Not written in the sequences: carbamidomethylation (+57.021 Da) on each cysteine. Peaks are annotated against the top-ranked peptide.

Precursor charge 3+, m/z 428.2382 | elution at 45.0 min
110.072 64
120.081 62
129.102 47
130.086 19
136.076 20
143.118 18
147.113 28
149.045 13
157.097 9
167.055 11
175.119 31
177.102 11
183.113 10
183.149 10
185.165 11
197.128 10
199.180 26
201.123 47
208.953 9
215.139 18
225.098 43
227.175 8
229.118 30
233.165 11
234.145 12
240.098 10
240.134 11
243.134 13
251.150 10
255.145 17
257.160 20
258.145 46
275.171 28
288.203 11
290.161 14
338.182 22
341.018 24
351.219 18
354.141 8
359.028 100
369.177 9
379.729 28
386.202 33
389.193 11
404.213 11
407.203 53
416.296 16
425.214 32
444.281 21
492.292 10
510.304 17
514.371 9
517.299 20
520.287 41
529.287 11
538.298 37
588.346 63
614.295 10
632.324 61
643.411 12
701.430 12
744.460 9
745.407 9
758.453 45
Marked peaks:
y1 +K 147.113
y2 +Q 275.171
y3 +E 404.213
y4 +L 517.299
y5 +D 632.324
y6 +L 745.407
b2 +HS 225.098
b3 +L 338.182
b4 +S 425.214
b5 +L 538.298
y1-H2O 129.102
y1-NH3 130.086
y2-H2O 257.160
y2-NH3 258.145
y3-H2O 386.202
b4-H2O 407.203
b5-H2O 520.287
a5 510.304
imm H 110.072
Match: HSLSLLDLEQK
Probability correct: 99%
Molecular formula: C56H95N15O19
Intensity explained: 42%
Bonds covered: 9 of 10
Precursor neutral mass: 1281.693 Da
Residues whose order the peaks leave open: H1-S2

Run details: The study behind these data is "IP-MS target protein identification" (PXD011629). The proteins had been digested by trypsin. Tandem mass spectra were obtained by HCD.